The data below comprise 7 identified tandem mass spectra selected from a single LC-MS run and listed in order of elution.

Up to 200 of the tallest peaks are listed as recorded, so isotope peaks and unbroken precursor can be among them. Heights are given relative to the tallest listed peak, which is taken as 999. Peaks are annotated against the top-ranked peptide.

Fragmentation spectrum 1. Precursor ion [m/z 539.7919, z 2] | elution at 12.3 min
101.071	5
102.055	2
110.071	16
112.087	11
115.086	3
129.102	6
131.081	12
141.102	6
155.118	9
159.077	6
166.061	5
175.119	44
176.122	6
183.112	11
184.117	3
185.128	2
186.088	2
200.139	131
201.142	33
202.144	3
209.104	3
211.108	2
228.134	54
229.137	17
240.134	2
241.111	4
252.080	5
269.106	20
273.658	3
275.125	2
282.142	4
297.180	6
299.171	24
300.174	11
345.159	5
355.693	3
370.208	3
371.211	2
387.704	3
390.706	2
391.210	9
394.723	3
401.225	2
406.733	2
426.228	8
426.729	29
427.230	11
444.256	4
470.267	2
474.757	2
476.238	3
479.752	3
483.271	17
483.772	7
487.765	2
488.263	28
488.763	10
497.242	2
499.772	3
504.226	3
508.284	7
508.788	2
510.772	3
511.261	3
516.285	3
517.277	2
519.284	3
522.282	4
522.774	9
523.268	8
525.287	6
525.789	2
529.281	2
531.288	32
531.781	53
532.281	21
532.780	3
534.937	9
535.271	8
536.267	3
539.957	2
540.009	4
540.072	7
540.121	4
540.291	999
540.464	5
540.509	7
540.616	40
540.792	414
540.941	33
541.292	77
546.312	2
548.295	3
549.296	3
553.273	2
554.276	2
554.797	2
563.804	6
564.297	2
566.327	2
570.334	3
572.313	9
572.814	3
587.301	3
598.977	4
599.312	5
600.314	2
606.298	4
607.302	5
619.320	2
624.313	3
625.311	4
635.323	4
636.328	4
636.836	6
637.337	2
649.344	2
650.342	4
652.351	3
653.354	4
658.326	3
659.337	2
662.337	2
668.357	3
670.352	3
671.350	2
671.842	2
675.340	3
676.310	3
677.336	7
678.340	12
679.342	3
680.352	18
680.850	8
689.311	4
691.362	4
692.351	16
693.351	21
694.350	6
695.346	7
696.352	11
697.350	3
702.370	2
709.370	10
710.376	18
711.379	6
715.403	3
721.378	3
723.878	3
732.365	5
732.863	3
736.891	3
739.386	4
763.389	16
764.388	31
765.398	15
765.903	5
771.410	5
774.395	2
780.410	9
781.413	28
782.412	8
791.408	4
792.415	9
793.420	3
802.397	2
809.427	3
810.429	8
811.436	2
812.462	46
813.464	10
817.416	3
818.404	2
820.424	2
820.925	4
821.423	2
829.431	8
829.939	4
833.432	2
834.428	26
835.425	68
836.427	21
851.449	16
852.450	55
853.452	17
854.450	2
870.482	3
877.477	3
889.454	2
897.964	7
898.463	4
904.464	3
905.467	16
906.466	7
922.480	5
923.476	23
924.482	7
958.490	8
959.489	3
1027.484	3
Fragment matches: 175.119: y1+ | 652.351: y5+ | 709.370: y6+ | 780.410: y7+ | 390.706: y7++ | 851.449: y8+ | 426.228: y8++ | 228.134: b2+ | 299.171: b3+ | 370.208: b4+ | 904.464: b9+ | 401.225: y3-NH3+ | 548.295: y4-NH3+ | 635.323: y5-NH3+ | 691.362: y6-H2O+ | 692.351: y6-NH3+ | 763.389: y7-NH3+ | 833.432: y8-H2O+ | 834.428: y8-NH3+ | 211.108: b2-NH3+ | 282.142: b3-NH3+ | 200.139: a2+ | 391.210: int FSR | 112.087: imm R-NH3 | 176.122: y1+ M+1 | 201.142: a2+ M+1 | 202.144: a2+ M+2 | 229.137: b2+ M+1 | 300.174: b3+ M+1
Proposed peptide: NIAAGSFSRR [99%]
Bonds covered: 5 of 9 | Protein's organism: Akkermansia muciniphila | Measured neutral mass: 1077.569 Da

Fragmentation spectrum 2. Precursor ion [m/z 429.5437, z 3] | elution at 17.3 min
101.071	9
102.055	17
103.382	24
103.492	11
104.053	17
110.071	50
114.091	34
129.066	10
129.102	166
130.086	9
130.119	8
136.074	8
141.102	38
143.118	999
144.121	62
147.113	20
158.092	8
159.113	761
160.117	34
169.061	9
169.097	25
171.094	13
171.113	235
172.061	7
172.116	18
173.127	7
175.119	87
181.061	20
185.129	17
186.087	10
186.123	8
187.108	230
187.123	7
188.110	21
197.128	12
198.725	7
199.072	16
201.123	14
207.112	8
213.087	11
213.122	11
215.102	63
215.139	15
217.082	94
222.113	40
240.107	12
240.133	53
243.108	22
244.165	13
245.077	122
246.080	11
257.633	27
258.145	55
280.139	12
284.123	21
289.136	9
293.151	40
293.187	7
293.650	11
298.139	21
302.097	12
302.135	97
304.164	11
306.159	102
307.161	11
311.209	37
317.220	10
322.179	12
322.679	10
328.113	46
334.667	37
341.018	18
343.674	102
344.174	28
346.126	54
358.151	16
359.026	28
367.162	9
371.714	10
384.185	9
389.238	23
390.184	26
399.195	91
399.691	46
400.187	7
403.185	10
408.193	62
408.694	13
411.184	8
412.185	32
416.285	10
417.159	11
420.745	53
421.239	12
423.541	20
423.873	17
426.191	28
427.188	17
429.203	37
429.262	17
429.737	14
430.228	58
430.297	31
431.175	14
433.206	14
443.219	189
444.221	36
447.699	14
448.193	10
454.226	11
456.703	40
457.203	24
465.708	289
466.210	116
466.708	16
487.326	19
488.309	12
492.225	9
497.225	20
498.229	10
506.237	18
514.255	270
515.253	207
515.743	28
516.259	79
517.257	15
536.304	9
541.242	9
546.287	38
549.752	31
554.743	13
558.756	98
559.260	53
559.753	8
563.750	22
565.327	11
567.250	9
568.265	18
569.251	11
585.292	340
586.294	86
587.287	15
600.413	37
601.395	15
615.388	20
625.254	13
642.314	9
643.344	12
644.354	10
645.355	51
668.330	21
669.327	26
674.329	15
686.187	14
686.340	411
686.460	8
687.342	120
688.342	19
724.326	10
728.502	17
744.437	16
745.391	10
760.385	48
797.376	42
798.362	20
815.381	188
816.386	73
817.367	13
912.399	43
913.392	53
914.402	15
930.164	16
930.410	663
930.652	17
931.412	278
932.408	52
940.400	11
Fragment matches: 175.119: y1+ | 306.159: y2+ | 443.219: y3+ | 222.113: y3++ | 514.255: y4+ | 257.633: y4++ | 585.292: y5+ | 293.151: y5++ | 686.340: y6+ | 343.674: y6++ | 815.381: y7+ | 408.193: y7++ | 930.410: y8+ | 465.708: y8++ | 558.756: y10++ | 171.113: b2+ | 258.145: b3+ | 158.092: y1-NH3+ | 289.136: y2-NH3+ | 426.191: y3-NH3+ | 497.225: y4-NH3+ | 568.265: y5-NH3+ | 668.330: y6-H2O+ | 334.667: y6-H2O++ | 797.376: y7-H2O+ | 798.362: y7-NH3+ | 912.399: y8-H2O+ | 913.392: y8-NH3+ | 456.703: y8-H2O++ | 506.237: y9-H2O++ | 549.752: y10-H2O++ | 240.133: b3-H2O+ | 454.226: b5-H2O+ | 143.118: a2+ | 423.541: parent-H2O+++ | 159.113: int SV-CO | 169.097: int SV-H2O | 173.127: int LS-CO | 187.108: int SV | 201.123: int LS | 215.102: int VD | 217.082: int DE-CO | 245.077: int DE | 280.139: int AAH | 284.123: int SVD-H2O | 302.135: int SVD | 328.113: int DET-H2O | 346.126: int DET | 411.184: int AAHM | 417.159: int DETA | 431.175: int SVDE | 102.055: imm E | 104.053: imm M | 110.071: imm H | 144.121: a2+ M+1 | 160.117: int SV-CO M+1 | 172.116: b2+ M+1 | 188.110: int SV M+1 | 246.080: int DE M+1 | 293.650: y5++ M+1 | 307.161: y2+ M+1 | 344.174: y6++ M+1 | 408.694: y7++ M+1 | 423.873: parent-H2O+++ M+1 | 444.221: y3+ M+1 | 457.203: y8-H2O++ M+1 | 466.210: y8++ M+1 | 466.708: y8++ M+2 | 498.229: y4-NH3+ M+1 | 559.260: y10++ M+1 | 586.294: y5+ M+1 | 687.342: y6+ M+1 | 688.342: y6+ M+2 | 816.386: y7+ M+1 | 914.402: y8-NH3+ M+1 | 931.412: y8+ M+1 | 932.408: y8+ M+2
Proposed peptide: GLSVDETAAHMR [99%]
Bonds covered: 10 of 11 | Protein's organism: Akkermansia muciniphila | Measured neutral mass: 1285.609 Da
Probably co-isolated: MKIAVIGK, 2+, precursor 430.28. Ions: 147.113: y1+ | 317.220: y3+ | 416.285: y4+ | 487.326: y5+ | 728.502: y7+

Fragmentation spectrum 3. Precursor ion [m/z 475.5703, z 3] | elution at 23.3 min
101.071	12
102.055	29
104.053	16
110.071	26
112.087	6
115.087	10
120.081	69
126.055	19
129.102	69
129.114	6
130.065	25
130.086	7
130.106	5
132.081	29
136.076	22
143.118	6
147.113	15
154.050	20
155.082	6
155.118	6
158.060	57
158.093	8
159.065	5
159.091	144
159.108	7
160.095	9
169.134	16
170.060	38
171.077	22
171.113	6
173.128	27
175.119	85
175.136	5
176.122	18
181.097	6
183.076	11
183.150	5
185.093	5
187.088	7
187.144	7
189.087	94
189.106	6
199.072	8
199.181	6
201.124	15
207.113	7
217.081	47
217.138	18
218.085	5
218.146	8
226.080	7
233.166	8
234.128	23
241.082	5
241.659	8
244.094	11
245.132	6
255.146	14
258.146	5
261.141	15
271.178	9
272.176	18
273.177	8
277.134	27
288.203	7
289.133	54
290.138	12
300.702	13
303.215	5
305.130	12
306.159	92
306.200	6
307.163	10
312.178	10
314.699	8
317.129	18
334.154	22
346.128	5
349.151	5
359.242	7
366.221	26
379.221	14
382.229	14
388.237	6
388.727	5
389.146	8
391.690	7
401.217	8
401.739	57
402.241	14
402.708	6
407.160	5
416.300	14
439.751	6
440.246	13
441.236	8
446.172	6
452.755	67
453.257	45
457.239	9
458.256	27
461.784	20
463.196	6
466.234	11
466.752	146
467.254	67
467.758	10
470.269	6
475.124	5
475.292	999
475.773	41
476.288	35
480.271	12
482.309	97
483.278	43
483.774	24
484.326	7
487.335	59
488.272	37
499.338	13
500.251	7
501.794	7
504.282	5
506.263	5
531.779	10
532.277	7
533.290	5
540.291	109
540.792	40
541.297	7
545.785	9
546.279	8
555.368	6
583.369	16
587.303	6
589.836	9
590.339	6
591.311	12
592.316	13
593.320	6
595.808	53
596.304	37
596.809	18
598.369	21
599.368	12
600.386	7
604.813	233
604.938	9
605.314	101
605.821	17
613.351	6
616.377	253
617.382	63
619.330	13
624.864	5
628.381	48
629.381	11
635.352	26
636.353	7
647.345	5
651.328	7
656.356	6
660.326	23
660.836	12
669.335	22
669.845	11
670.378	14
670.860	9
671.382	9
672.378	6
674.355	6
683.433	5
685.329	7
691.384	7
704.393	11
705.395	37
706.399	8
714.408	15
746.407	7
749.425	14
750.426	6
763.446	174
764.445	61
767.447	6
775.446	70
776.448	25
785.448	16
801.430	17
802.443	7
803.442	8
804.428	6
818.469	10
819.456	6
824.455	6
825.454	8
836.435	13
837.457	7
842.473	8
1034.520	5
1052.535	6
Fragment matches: 175.119: y1+ | 300.702: y5++ | 366.221: y6++ | 401.739: y7++ | 540.291: y9++ | 604.813: y10++ | 669.335: y11++ | 217.081: b2+ | 346.128: b3+ | 158.093: y1-NH3+ | 583.369: y5-NH3+ | 714.408: y6-NH3+ | 785.448: y7-NH3+ | 531.779: y9-NH3++ | 595.808: y10-H2O++ | 660.326: y11-H2O++ | 199.072: b2-H2O+ | 189.087: a2+ | 349.151: int NYA | 102.055: imm E | 104.053: imm M | 112.087: imm R-NH3 | 129.114: imm R | 136.076: imm Y | 176.122: y1+ M+1 | 218.085: b2+ M+1 | 402.241: y7++ M+1 | 532.277: y9-NH3++ M+1 | 540.792: y9++ M+1 | 541.297: y9++ M+2 | 596.304: y10-H2O++ M+1 | 596.809: y10-H2O++ M+2 | 605.314: y10++ M+1 | 605.821: y10++ M+2
Proposed peptide: SEENYAMGLVRR [99%]
Bonds covered: 7 of 11 | Protein's organism: Akkermansia muciniphila | Measured neutral mass: 1423.689 Da

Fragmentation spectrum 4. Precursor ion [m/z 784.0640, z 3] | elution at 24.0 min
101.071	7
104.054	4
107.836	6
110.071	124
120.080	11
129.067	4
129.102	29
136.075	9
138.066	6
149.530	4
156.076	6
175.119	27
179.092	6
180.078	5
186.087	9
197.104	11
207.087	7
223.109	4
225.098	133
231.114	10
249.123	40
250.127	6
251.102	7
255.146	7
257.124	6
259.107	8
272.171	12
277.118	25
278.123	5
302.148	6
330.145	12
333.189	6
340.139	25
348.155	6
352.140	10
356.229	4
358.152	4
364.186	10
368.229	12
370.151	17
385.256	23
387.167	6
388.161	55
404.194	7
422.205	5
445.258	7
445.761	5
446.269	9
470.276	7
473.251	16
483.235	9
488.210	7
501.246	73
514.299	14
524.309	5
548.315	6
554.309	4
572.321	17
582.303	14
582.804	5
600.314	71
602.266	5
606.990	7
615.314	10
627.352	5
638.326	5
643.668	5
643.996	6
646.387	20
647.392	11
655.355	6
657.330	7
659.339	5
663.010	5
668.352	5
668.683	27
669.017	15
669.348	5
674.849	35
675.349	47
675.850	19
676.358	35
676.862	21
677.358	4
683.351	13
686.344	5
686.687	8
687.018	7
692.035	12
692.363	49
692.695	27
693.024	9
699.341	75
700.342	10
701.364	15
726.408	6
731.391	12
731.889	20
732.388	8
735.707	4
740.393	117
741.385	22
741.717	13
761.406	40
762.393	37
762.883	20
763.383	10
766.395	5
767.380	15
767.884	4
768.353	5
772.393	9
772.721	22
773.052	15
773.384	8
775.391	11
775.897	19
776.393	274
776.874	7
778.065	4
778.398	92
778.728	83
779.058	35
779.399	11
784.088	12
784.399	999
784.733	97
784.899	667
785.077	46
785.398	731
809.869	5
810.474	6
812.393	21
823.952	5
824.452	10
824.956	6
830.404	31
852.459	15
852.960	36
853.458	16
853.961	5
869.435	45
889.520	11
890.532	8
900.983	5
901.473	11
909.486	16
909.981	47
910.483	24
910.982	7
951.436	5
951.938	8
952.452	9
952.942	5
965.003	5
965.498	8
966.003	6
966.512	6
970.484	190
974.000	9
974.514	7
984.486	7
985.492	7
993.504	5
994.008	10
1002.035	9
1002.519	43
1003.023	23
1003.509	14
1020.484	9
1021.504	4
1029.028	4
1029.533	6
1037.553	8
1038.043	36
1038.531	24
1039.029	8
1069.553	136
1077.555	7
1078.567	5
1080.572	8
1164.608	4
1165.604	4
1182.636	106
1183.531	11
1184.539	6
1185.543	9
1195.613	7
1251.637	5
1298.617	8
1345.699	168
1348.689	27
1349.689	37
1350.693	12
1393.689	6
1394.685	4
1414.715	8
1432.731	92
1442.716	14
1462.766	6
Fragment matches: 175.119: y1+ | 333.189: y3+ | 446.269: y4+ | 646.387: y6+ | 761.406: y7+ | 889.520: y8+ | 445.258: y8++ | 1077.555: y10+ | 1164.608: y11+ | 1251.637: y12+ | 1348.689: y13+ | 674.849: y13++ | 731.391: y14++ | 823.952: y16++ | 852.459: y17++ | 909.486: y18++ | 1002.035: y20++ | 668.352: y20+++ | 1037.553: y21++ | 277.118: b2+ | 348.155: b3+ | 1002.519: b10+ | 1003.509: y9-NH3+ | 900.983: y18-NH3++ | 965.003: y19-NH3++ | 993.504: y20-NH3++ | 1029.028: y21-NH3++ | 259.107: b2-H2O+ | 330.145: b3-H2O+ | 387.167: b4-H2O+ | 984.486: b10-H2O+ | 249.123: a2+ | 778.065: parent-H2O+++ | 778.398: parent-NH3+++ | 101.071: imm Q | 104.054: imm M | 120.080: imm F | 250.127: a2+ M+1 | 278.123: b2+ M+1 | 445.761: y8++ M+1 | 675.349: y13++ M+1 | 675.850: y13++ M+2 | 731.889: y14++ M+1 | 732.388: y14++ M+2 | 778.728: parent-NH3+++ M+1 | 779.058: parent-NH3+++ M+2 | 779.399: parent-NH3+++ M+3 | 824.452: y16++ M+1 | 824.956: y16++ M+2 | 965.498: y19-NH3++ M+1 | 966.003: y19-NH3++ M+2 | 966.512: y19-NH3++ M+3 | 985.492: b10-H2O+ M+1 | 994.008: y20-NH3++ M+1 | 1029.533: y21-NH3++ M+1 | 1078.567: y10+ M+1 | 1165.604: y11+ M+1 | 1349.689: y13+ M+1 | 1350.693: y13+ M+2
Proposed peptide: EFAGQNGGKLPSSGMKDSLLSAR [99%]
Bonds covered: 16 of 22 | Protein's organism: Akkermansia muciniphila | Measured neutral mass: 2349.170 Da
Probably co-isolated: TDRDNGVYVYPLR, 2+, precursor 784.40. Ions: 385.256: y3+ | 488.210: b4+ | 647.392: y5+ | 1183.531: b10+ | 1195.613: y10+

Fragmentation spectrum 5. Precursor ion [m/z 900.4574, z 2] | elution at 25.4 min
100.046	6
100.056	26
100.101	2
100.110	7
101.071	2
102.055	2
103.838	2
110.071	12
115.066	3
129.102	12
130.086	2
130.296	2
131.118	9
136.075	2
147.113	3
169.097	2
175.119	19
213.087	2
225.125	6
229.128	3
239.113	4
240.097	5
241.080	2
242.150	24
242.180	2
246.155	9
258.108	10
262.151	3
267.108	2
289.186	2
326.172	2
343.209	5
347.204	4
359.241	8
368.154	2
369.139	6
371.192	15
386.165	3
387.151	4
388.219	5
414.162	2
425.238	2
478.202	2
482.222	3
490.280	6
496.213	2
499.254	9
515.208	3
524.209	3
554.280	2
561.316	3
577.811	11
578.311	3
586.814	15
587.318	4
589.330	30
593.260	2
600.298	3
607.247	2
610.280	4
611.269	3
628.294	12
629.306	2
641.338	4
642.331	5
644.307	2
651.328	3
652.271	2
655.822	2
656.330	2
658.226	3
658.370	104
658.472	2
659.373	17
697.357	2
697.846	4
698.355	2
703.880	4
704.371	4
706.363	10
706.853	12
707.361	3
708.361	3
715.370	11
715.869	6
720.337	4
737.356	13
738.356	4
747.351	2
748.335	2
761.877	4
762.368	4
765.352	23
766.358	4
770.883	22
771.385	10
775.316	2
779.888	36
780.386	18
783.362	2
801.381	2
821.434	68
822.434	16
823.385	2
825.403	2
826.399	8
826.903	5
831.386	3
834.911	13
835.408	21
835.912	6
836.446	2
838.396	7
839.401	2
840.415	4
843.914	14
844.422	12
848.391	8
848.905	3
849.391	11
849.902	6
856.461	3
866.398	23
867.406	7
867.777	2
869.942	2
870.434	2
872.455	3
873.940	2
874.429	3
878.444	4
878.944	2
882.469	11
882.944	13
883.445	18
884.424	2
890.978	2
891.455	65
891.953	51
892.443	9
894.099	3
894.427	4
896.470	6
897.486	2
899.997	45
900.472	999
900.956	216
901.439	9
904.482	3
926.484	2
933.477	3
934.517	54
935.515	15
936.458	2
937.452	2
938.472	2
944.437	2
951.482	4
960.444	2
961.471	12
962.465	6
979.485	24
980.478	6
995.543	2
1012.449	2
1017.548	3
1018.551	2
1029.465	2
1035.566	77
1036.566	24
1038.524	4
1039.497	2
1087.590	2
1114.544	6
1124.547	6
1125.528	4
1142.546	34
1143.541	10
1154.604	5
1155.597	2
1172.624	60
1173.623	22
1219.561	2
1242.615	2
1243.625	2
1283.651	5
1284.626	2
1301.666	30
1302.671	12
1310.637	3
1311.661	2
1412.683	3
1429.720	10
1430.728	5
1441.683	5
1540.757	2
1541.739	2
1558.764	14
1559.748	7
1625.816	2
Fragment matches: 175.119: y1+ | 246.155: y2+ | 359.241: y3+ | 490.280: y4+ | 561.316: y5+ | 658.370: y6+ | 821.434: y7+ | 934.517: y8+ | 1035.566: y9+ | 1172.624: y10+ | 586.814: y10++ | 1301.666: y11+ | 1429.720: y12+ | 715.370: y12++ | 1558.764: y13+ | 779.888: y13++ | 843.914: y14++ | 242.150: b2+ | 371.192: b3+ | 499.254: b4+ | 628.294: b5+ | 765.352: b6+ | 866.398: b7+ | 979.485: b8+ | 1142.546: b9+ | 1310.637: b11+ | 655.822: b11++ | 1441.683: b12+ | 229.128: y2-NH3+ | 641.338: y6-NH3+ | 1017.548: y9-H2O+ | 1154.604: y10-H2O+ | 577.811: y10-H2O++ | 1283.651: y11-H2O+ | 642.331: y11-H2O++ | 706.363: y12-H2O++ | 706.853: y12-NH3++ | 1540.757: y13-H2O+ | 1541.739: y13-NH3+ | 770.883: y13-H2O++ | 834.911: y14-H2O++ | 835.408: y14-NH3++ | 225.125: b2-NH3+ | 482.222: b4-NH3+ | 610.280: b5-H2O+ | 611.269: b5-NH3+ | 848.391: b7-H2O+ | 961.471: b8-H2O+ | 1125.528: b9-NH3+ | 600.298: a5+ | 737.356: a6+ | 891.455: parent-H2O++ | 169.097: int PA | 239.113: int HT | 240.097: int QE-H2O | 258.108: int QE | 267.108: int EH | 368.154: int EHT | 369.139: int EQE-H2O | 386.165: int QEQ | 387.151: int EQE | 496.213: int QEHT | 515.208: int QEQE | 524.209: int EQEH | 101.071: imm Q | 102.055: imm E | 110.071: imm H | 136.075: imm Y | 578.311: y10-H2O++ M+1 | 587.318: y10++ M+1 | 656.330: b11++ M+1 | 659.373: y6+ M+1 | 707.361: y12-NH3++ M+1 | 715.869: y12++ M+1 | 738.356: a6+ M+1 | 766.358: b6+ M+1 | 771.385: y13-H2O++ M+1 | 780.386: y13++ M+1 | 822.434: y7+ M+1 | 835.912: y14-NH3++ M+1 | 844.422: y14++ M+1 | 867.406: b7+ M+1 | 891.953: parent-H2O++ M+1 | 935.515: y8+ M+1 | 1018.551: y9-H2O+ M+1 | 1036.566: y9+ M+1 | 1143.541: b9+ M+1 | 1155.597: y10-H2O+ M+1 | 1173.623: y10+ M+1 | 1302.671: y11+ M+1 | 1430.728: y12+ M+1
Proposed peptide: IQEQEHTLYPAMIAR [99%]
Bonds covered: 14 of 14 | Protein's organism: Akkermansia muciniphila | Measured neutral mass: 1798.900 Da

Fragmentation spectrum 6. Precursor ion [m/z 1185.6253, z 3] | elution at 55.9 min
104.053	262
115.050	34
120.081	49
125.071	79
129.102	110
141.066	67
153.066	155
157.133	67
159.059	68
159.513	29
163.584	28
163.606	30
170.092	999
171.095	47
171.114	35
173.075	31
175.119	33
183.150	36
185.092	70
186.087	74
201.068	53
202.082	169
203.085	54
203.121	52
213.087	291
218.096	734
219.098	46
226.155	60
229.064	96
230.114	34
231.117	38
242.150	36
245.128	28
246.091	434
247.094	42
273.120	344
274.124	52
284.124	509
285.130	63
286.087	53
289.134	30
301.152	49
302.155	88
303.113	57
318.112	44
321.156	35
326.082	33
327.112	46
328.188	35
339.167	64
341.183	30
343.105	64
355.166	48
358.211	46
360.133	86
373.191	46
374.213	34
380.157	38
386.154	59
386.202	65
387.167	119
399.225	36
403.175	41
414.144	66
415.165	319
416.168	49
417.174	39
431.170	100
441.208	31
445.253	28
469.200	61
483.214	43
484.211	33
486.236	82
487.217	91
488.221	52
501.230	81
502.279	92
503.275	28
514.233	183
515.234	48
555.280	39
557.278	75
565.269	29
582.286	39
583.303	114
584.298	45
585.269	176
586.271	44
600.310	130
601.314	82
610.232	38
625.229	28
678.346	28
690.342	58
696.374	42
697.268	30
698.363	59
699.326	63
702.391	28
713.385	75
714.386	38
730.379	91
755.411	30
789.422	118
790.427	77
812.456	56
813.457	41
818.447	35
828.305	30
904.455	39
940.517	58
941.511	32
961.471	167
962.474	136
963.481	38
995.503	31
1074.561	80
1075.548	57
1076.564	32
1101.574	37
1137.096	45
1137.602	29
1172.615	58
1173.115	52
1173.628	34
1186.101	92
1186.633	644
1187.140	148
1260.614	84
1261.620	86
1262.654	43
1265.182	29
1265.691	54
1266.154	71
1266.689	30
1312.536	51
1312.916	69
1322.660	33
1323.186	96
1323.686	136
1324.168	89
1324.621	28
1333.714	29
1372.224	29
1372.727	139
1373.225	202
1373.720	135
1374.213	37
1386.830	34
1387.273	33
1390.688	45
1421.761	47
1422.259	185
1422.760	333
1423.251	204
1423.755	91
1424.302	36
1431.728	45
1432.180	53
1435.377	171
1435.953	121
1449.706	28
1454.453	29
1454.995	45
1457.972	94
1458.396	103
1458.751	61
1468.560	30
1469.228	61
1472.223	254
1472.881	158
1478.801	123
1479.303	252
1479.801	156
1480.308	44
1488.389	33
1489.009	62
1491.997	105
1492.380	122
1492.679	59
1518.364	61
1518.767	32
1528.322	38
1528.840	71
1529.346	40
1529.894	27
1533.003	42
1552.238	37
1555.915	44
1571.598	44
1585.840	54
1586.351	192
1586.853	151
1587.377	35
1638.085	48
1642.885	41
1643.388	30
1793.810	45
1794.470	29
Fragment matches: 175.119: y1+ | 374.213: y3+ | 445.253: y4+ | 502.279: y5+ | 702.391: y7+ | 789.422: y8+ | 904.455: y9+ | 961.471: y10+ | 1074.561: y11+ | 1260.614: y13+ | 1265.182: y25++ | 1322.660: y26++ | 1372.224: y27++ | 1421.761: y28++ | 202.082: b2+ | 273.120: b3+ | 386.202: b4+ | 501.230: b5+ | 600.310: b6+ | 713.385: b7+ | 812.456: b8+ | 483.214: b5-H2O+ | 484.211: b5-NH3+ | 582.286: b6-H2O+ | 1265.691: b13-H2O+ | 1469.228: b29-NH3++ | 1518.767: b30-NH3++ | 245.128: a3+ | 358.211: a4+ | 203.085: b2+ M+1 | 274.124: b3+ M+1 | 601.314: b6+ M+1 | 714.386: b7+ M+1 | 790.427: y8+ M+1 | 813.457: b8+ M+1 | 962.474: y10+ M+1 | 963.481: y10+ M+2 | 1261.620: y13+ M+1 | 1266.689: b13-H2O+ M+1
Proposed peptide: SNAIDVIVVDSVAALVTKQELEGEIGDSTVGAQAR [90%]
Bonds covered: 19 of 34 | Protein's organism: Akkermansia muciniphila | Measured neutral mass: 3553.854 Da

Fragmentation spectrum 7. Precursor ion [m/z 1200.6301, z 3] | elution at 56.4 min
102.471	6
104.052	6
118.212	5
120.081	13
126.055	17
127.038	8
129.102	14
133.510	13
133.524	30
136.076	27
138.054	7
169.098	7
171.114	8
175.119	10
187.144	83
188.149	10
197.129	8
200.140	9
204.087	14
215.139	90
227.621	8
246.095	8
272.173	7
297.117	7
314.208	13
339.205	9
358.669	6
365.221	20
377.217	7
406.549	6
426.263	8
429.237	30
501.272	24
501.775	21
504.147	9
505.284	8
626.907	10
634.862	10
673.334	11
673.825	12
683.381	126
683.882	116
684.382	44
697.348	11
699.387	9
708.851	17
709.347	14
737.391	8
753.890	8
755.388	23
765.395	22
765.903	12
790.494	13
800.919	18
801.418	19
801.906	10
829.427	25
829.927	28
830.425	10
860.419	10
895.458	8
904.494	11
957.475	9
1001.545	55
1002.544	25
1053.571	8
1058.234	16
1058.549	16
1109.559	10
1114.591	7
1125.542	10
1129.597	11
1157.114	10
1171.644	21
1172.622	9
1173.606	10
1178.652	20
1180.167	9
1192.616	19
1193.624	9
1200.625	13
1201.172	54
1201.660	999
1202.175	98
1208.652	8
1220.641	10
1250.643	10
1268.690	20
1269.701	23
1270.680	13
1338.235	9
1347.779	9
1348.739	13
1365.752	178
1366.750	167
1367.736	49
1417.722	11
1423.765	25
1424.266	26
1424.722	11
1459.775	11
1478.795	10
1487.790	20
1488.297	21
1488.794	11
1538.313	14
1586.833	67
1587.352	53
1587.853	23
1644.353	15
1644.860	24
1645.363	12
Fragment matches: 175.119: y1+ | 904.494: y7+ | 1001.545: y8+ | 501.272: y8++ | 1171.644: y10+ | 1268.690: y11+ | 634.862: y11++ | 1365.752: y12+ | 683.381: y12++ | 215.139: b2+ | 314.208: b3+ | 429.237: b4+ | 755.388: b8+ | 1348.739: y12-NH3+ | 1478.795: y29-NH3++ | 197.129: b2-H2O+ | 737.391: b8-H2O+ | 187.144: a2+ | 171.114: int LG | 365.221: int LPPG | 120.081: imm F | 136.076: imm Y | 188.149: a2+ M+1 | 501.775: y8++ M+1 | 683.882: y12++ M+1 | 684.382: y12++ M+2 | 1002.544: y8+ M+1 | 1269.701: y11+ M+1 | 1366.750: y12+ M+1
Proposed peptide: TLVDPTGAGDTFLGALAGYLSTLPPGLPPFEEVKR [90%]
Bonds covered: 10 of 34 | Protein's organism: Akkermansia muciniphila | Measured neutral mass: 3598.868 Da

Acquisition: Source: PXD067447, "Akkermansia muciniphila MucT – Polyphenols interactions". The sample analysed here came from Akkermansia muciniphila ATCC BAA-835. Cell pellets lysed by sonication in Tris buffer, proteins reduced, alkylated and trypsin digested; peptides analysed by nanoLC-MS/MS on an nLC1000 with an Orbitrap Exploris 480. Recorded for this sample: strain: MucT (ATCC BAA-835); material: cells; medium: basal medium; treatment: vehicle control; time: 21 h. Cleaved with trypsin. Acquired on Orbitrap Exploris 480 with HCD.